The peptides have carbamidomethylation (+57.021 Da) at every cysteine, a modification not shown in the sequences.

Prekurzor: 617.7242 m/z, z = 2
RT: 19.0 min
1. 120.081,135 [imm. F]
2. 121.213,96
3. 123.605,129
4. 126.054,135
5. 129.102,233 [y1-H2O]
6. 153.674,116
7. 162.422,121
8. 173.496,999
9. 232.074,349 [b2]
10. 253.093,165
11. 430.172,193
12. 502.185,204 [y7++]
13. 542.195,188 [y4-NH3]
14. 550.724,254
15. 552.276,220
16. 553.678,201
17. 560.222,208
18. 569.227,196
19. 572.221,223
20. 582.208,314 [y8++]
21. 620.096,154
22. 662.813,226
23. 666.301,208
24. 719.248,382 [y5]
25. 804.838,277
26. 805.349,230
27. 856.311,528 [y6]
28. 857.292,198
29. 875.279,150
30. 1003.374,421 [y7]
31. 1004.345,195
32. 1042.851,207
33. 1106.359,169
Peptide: ACFHCETCK, carrying a sodium ion in place of a proton (+21.982 Da) at an undetermined site (0.90)
Protein: LIM and SH3 domain protein 1 (Lasp1, Q61792)
Species: Mus musculus
Observed mass: 1233.434 Da

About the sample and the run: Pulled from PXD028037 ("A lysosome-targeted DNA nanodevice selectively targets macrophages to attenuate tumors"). organism=Mus musculus. The peptides come from proteins digested with trypsin. Which instrument and fragmentation? Orbitrap Fusion Lumos and HCD.